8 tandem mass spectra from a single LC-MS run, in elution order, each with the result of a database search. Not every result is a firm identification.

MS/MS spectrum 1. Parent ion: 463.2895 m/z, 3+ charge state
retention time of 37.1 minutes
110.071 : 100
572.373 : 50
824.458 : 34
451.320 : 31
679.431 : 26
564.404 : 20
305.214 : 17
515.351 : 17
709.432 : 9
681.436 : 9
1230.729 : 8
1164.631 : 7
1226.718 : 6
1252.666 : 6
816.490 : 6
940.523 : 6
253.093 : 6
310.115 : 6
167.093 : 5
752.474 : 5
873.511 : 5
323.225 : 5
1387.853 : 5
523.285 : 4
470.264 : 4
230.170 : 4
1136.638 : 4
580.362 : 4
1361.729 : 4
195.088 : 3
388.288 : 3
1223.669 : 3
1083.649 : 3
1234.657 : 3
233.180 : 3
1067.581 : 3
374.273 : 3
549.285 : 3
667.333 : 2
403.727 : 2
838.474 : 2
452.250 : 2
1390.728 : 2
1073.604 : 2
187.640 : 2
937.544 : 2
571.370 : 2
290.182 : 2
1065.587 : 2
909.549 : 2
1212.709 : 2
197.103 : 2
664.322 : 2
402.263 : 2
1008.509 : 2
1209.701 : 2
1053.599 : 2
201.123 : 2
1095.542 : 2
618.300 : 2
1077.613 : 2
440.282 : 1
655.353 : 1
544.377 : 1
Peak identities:
m/z 451.32: y1
m/z 564.40: y2
m/z 679.43: y3
m/z 816.49: y4
m/z 873.51: y5
m/z 402.26: b1
m/z 515.35: b2
m/z 572.37: b3
m/z 709.43: b4
m/z 824.46: b5
m/z 937.54: b6
m/z 403.73: b5-H2O++
m/z 374.27: a1
m/z 544.38: a3
m/z 681.44: a4
m/z 909.55: a6
m/z 1387.85: precursor
m/z 167.09: internal-GH-CO
m/z 195.09: internal-GH
m/z 253.09: internal-HD
m/z 310.12: internal-GHD
m/z 110.07: imm(H)
m/z 305.21: cleaved tag
Peptide matches:
1. (tmtpro)-PIGHDIK(tmtpro) - 0.99
Mods: a TMTpro tag on the N-terminus and a TMTpro tag on K7; Backbone bonds with an ion: 6 of 6; Order not shown by the fragments: none

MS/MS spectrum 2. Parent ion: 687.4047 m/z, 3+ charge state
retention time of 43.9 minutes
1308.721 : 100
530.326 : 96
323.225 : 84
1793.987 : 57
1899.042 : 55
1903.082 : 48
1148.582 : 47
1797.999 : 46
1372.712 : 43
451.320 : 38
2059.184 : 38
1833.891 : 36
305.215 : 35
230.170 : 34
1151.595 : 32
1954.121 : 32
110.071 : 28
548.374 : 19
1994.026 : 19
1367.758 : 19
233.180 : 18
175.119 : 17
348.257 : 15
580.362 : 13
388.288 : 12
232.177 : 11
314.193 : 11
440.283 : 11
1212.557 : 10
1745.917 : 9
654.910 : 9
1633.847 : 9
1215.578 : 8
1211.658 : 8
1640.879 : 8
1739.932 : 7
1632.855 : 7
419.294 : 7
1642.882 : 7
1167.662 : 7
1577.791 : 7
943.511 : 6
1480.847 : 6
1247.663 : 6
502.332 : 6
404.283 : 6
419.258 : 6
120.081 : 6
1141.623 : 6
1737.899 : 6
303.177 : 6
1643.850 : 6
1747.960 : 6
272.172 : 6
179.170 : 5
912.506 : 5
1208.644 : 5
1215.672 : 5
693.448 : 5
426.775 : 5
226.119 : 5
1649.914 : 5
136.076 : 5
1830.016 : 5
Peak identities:
m/z 451.32: y1
m/z 580.36: y2
m/z 693.45: y3
m/z 426.78: b2++
m/z 1367.76: b7
m/z 1480.85: b8
m/z 305.22: cleaved tag
Peptide matches:
1. (tmtpro)-K(tmtpro)DGVC(cam)AQIEK(tmtpro) - 0.50

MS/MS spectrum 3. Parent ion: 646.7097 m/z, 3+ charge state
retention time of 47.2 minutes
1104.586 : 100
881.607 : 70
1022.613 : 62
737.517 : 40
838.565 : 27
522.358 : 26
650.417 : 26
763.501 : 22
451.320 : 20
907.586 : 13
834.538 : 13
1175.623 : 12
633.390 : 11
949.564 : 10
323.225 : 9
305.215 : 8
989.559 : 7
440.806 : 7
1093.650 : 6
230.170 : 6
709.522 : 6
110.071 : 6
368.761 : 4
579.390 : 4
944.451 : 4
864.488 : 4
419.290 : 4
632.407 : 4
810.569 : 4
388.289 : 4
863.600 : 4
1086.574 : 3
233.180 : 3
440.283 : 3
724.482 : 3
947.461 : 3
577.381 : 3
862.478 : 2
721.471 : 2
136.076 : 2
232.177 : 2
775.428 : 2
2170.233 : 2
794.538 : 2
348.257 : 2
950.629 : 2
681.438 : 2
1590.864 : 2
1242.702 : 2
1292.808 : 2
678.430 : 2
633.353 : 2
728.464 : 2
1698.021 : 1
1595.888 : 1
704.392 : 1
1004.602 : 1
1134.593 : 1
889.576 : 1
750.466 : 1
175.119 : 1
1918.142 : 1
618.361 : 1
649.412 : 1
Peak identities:
m/z 451.32: y1
m/z 522.36: y2
m/z 650.42: y3
m/z 763.50: y4
m/z 834.54: y5
m/z 949.56: y6
m/z 737.52: b1
m/z 838.57: b2
m/z 989.56: b3
m/z 1104.59: b4
m/z 1175.62: b5
m/z 632.41: y3-H2O
m/z 633.39: y3-NH3
m/z 1086.57: b4-H2O
m/z 709.52: a1
m/z 810.57: a2
m/z 305.22: cleaved tag
Peptide matches:
1. (tmtpro)-K(tmtpro)TC(triox)DALQAK(tmtpro) - 0.90
Mods: a TMTpro tag on the N-terminus, a TMTpro tag on K1, trioxidation on C3 and a TMTpro tag on K9; Backbone bonds with an ion: 8 of 8; Order not shown by the fragments: none

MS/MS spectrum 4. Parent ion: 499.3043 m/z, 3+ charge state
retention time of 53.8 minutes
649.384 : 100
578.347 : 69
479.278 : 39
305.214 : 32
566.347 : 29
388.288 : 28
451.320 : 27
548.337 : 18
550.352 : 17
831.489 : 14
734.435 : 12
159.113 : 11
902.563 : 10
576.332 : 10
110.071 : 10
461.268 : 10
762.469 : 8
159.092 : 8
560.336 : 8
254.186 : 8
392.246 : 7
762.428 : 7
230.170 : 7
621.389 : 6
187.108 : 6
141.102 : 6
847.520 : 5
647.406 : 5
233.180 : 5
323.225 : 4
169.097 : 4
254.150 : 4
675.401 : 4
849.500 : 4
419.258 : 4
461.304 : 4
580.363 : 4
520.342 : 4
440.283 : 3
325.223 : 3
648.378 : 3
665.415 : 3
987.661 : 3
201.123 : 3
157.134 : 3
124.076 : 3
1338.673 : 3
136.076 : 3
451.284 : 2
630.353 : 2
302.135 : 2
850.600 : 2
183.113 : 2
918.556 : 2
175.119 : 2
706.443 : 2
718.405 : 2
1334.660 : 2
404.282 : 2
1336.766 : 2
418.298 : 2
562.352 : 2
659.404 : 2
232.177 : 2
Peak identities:
m/z 451.32: y1
m/z 566.35: y2
m/z 665.42: y3
m/z 734.44: y4
m/z 847.52: y5
m/z 918.56: y6
m/z 392.25: b1
m/z 479.28: b2
m/z 578.35: b3
m/z 649.38: b4
m/z 762.47: b5
m/z 831.49: b6
m/z 548.34: y2-H2O
m/z 647.41: y3-H2O
m/z 461.27: b2-H2O
m/z 560.34: b3-H2O
m/z 451.28: a2
m/z 550.35: a3
m/z 621.39: a4
m/z 141.10: internal-S(-h2o)V-CO
m/z 159.11: internal-SV-CO
m/z 169.10: internal-S(-h2o)V
m/z 183.11: internal-LS(-h2o)
m/z 187.11: internal-SV
m/z 254.15: internal-ALS(-h2o)
m/z 305.21: cleaved tag
Peptide matches:
1. (tmtpro)-SSVALS(-h2o)VDK(tmtpro) - 0.45
2. (tmtpro)-SSVALSVD(-h2o)K(tmtpro) - 0.40
The peaks do not settle the modification site.

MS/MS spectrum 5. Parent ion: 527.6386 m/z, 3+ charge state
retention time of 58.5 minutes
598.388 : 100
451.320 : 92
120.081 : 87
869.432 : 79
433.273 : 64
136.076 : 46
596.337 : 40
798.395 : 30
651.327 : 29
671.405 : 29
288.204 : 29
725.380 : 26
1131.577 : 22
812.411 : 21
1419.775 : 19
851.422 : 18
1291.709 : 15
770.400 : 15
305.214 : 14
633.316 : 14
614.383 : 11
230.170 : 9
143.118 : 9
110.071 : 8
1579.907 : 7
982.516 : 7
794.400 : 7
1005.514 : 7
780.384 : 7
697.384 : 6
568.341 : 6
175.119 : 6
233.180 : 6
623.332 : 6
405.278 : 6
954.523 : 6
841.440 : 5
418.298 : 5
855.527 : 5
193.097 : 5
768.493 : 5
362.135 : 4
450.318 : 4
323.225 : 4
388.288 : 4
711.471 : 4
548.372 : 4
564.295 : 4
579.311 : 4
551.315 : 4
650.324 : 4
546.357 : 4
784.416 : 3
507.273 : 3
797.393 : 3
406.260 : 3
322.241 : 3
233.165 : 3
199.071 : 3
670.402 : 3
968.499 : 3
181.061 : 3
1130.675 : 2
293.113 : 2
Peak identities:
m/z 451.32: y1
m/z 598.39: y2
m/z 711.47: y3
m/z 768.49: y4
m/z 855.53: y5
m/z 433.27: b1
m/z 596.34: b2
m/z 725.38: b3
m/z 812.41: b4
m/z 869.43: b5
m/z 982.52: b6
m/z 579.31: b2-NH3
m/z 794.40: b4-H2O
m/z 851.42: b5-H2O
m/z 405.28: a1
m/z 568.34: a2
m/z 697.38: a3
m/z 784.42: a4
m/z 841.44: a5
m/z 954.52: a6
m/z 1579.91: precursor
m/z 293.11: internal-YE
m/z 120.08: imm(F)
m/z 136.08: imm(Y)
m/z 305.21: cleaved tag
Peptide matches:
1. (tmtpro)-QYESGIFK(tmtpro) as its M+1 isotope - 0.99
Mods: a TMTpro tag on the N-terminus and a TMTpro tag on K8; Backbone bonds with an ion: 7 of 7; Order not shown by the fragments: none

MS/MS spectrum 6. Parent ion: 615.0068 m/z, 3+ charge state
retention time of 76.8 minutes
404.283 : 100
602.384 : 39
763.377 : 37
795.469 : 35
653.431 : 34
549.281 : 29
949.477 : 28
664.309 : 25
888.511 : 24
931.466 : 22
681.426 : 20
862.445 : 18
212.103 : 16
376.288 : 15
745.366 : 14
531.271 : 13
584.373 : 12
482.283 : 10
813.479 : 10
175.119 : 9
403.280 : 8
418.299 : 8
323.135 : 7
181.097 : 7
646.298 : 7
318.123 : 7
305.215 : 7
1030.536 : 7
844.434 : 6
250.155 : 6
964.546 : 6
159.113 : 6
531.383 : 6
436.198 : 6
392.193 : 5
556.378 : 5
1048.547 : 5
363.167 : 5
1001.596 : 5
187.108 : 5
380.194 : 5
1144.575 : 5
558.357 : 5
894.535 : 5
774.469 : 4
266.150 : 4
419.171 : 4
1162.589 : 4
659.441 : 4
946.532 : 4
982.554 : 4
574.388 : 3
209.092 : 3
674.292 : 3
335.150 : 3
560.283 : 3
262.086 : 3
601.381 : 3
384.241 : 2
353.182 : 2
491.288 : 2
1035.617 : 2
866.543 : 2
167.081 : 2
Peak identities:
m/z 175.12: y1
m/z 335.15: y2
m/z 436.20: y3
m/z 549.28: y4
m/z 664.31: y5
m/z 763.38: y6
m/z 862.45: y7
m/z 949.48: y8
m/z 1048.55: y9
m/z 1162.59: y10
m/z 404.28: b1
m/z 584.37: b3
m/z 681.43: b4
m/z 795.47: b5
m/z 894.54: b6
m/z 318.12: y2-NH3
m/z 419.17: y3-NH3
m/z 531.27: y4-H2O
m/z 646.30: y5-H2O
m/z 745.37: y6-H2O
m/z 844.43: y7-H2O
m/z 931.47: y8-H2O
m/z 1030.54: y9-H2O
m/z 1144.58: y10-H2O
m/z 964.55: b7-NH3
m/z 376.29: a1
m/z 556.38: a3
m/z 653.43: a4
m/z 866.54: a6
m/z 159.11: internal-VS-CO
m/z 181.10: internal-PT(-h2o)
m/z 187.11: internal-VS
m/z 212.10: internal-PN
m/z 262.09: internal-TC(cam)
m/z 392.19: internal-PT(-h2o)PN
m/z 305.22: cleaved tag
Peptide matches:
1. (tmtpro)-VPT(-h2o)PNVSVVDLTC(cam)R - 0.45

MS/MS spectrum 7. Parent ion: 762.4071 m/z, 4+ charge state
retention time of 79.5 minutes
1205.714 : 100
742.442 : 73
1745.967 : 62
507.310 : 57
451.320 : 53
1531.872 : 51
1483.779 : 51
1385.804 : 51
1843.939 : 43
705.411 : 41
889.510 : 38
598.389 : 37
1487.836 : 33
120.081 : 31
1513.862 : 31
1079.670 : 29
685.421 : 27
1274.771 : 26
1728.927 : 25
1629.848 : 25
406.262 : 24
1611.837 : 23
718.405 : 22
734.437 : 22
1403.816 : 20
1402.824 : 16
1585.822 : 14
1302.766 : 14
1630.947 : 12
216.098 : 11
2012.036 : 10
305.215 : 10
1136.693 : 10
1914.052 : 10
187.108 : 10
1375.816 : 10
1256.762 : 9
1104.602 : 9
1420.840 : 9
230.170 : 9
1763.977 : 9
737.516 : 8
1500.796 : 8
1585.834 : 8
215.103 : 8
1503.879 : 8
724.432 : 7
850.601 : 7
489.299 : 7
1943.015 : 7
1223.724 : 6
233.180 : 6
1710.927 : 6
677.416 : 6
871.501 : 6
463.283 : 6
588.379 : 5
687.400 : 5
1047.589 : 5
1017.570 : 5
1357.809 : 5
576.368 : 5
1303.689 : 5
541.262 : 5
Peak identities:
m/z 451.32: y1
m/z 598.39: y2
m/z 685.42: y3
m/z 742.44: y4
m/z 889.51: y5
m/z 1017.57: y6
m/z 1104.60: y7
m/z 737.52: b1
m/z 850.60: b2
m/z 1079.67: b5
m/z 1136.69: b6
m/z 1303.69: b7
m/z 1629.85: b10
m/z 1728.93: b11
m/z 1843.94: b12
m/z 1943.02: b13
m/z 724.43: y4-H2O
m/z 871.50: y5-H2O
m/z 1205.71: b7-H3PO4
m/z 1302.77: b8-H3PO4
m/z 1403.82: b9-H3PO4
m/z 1483.78: b9-H2O
m/z 1531.87: b10-H3PO4
m/z 1611.84: b10-H2O
m/z 1630.95: b11-H3PO4
m/z 1745.97: b12-H3PO4
m/z 2012.04: b14-H2O
m/z 187.11: internal-VS
m/z 215.10: internal-VD
m/z 216.10: internal-SQ
m/z 541.26: internal-PTQVD
m/z 120.08: imm(F)
m/z 305.22: cleaved tag
Peptide matches:
1. (tmtpro)-K(tmtpro)LGGDGS(ph)PTQVDVSQFGSFK(tmtpro) - 0.98
Mods: a TMTpro tag on the N-terminus, a TMTpro tag on K1, phosphorylation on S7 and a TMTpro tag on K20; Backbone bonds with an ion: 15 of 19; Order not shown by the fragments: G3-D5, P8-Q10

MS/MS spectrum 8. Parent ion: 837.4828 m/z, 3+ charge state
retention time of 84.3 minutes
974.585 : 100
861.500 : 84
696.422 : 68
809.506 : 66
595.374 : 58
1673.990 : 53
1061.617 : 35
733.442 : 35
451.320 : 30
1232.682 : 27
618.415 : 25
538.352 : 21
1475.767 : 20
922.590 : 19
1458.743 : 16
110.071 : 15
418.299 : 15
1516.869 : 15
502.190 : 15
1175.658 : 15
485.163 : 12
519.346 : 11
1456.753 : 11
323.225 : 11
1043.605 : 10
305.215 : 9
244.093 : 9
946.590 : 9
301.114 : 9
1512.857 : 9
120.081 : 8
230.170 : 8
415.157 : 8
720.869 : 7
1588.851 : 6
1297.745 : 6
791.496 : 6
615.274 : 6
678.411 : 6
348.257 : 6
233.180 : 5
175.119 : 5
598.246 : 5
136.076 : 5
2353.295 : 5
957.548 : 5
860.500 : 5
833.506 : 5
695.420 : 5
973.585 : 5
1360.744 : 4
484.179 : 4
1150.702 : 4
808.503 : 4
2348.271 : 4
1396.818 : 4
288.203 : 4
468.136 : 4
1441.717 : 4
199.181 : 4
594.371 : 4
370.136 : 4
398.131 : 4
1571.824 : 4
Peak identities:
m/z 451.32: y1
m/z 538.35: y2
m/z 595.37: y3
m/z 696.42: y4
m/z 809.51: y5
m/z 922.59: y6
m/z 1150.70: y8
m/z 418.30: b1
m/z 519.35: b2
m/z 618.42: b3
m/z 733.44: b4
m/z 861.50: b5
m/z 974.59: b6
m/z 1061.62: b7
m/z 1175.66: b8
m/z 1232.68: b9
m/z 1360.74: b10
m/z 1475.77: b11
m/z 1588.85: b12
m/z 678.41: y4-H2O
m/z 791.50: y5-H2O
m/z 1043.61: b7-H2O
m/z 1458.74: b11-NH3
m/z 1571.82: b12-NH3
m/z 833.51: a5
m/z 946.59: a6
m/z 244.09: internal-DQ
m/z 301.11: internal-GQD
m/z 415.16: internal-NGQD
m/z 305.22: cleaved tag
Peptide matches:
1. (tmtpro)-LTVDQISNGQDLIITGSK(tmtpro) - 0.99
Mods: a TMTpro tag on the N-terminus and a TMTpro tag on K18; Backbone bonds with an ion: 17 of 17; Cleavage: one end was not made by the enzyme; Order not shown by the fragments: none

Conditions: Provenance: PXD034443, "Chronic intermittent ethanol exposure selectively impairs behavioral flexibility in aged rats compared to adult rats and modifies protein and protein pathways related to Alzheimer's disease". Sample: Rattus norvegicus. Protease: trypsin. Instrument used: Q Exactive HF.